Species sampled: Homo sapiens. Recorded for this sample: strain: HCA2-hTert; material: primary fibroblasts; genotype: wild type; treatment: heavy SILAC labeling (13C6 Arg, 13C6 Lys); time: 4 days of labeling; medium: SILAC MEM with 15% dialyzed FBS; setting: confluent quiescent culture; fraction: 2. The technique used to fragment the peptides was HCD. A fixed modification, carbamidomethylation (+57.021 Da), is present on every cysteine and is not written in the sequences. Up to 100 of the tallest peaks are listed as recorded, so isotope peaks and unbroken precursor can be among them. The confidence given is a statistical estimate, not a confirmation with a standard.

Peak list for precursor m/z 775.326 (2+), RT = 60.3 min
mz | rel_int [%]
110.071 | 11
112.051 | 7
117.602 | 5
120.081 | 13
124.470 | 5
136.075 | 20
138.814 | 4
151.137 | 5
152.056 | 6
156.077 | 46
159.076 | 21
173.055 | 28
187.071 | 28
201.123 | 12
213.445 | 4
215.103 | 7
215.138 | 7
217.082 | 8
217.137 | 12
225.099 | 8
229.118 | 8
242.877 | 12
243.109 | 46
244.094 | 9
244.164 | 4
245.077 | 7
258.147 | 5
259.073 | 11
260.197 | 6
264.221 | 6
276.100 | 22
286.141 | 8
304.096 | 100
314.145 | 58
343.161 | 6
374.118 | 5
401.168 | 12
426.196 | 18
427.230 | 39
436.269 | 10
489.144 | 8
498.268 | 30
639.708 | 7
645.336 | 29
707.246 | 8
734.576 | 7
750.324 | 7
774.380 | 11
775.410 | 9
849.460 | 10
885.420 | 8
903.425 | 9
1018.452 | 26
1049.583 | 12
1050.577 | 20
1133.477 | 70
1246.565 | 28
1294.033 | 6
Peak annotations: y1 = 156.077; y2 = 243.109; y3 = 314.145; y4 = 427.230; y5 = 498.268; y6 = 645.336; y8 = 903.425; y9 = 1018.452; y10 = 1133.477; y11 = 1246.565; b2 = 173.055; b3 = 304.096; y2-H2O = 225.099; y8-H2O = 885.420; a3 = 276.100; internal AS = 159.076; internal LD-CO = 201.123; internal DE-CO = 217.082; internal LD = 229.118; internal DE = 245.077; internal DEE = 374.118; internal DDEE = 489.144; imm(H) = 110.071; imm(F) = 120.081
Match: DGMLDDEEFALASH
How sure: almost certain, 99%
Close rivals: nothing close
Modifications: none | Theoretical neutral mass: 1548.6402 Da | Intensity explained: 67% | Organism: Homo sapiens | Precursor neutral mass: 1548.637 Da | Residues whose order the peaks leave open: D1-G2